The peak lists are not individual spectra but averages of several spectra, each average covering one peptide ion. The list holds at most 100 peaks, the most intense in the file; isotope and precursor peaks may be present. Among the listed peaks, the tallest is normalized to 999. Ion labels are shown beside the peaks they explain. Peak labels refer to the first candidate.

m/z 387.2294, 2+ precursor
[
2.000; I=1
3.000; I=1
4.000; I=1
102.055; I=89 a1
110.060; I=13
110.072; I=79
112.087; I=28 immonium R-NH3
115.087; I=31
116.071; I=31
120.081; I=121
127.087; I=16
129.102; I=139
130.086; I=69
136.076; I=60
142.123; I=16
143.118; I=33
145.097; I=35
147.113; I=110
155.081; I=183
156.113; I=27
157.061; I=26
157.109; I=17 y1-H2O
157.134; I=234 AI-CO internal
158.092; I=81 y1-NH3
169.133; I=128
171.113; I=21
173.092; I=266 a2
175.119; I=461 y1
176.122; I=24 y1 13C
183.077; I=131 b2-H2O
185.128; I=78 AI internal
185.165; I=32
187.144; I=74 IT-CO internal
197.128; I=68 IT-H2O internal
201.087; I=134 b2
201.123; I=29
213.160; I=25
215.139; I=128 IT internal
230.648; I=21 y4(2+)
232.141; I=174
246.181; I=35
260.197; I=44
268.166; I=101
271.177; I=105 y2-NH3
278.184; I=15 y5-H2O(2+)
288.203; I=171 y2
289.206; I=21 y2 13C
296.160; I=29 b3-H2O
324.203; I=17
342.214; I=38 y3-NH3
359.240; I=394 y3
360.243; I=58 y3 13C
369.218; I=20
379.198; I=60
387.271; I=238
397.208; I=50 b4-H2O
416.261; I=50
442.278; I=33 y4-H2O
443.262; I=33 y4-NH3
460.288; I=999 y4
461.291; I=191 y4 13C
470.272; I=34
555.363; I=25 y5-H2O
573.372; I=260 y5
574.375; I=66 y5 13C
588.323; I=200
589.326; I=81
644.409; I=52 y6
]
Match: EAITAIR, confident, 99%
Protein match: Acyl-[acyl-carrier-protein]--UDP-N-acetylglucosamine O-acyltransferase (lpxA, P0A722) | Position in protein: 210-216 | Protein's organism: Escherichia coli | Order taken from the database: none

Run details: In terms of species, the sample is from Escherichia coli. Method used for fragmentation: HCD.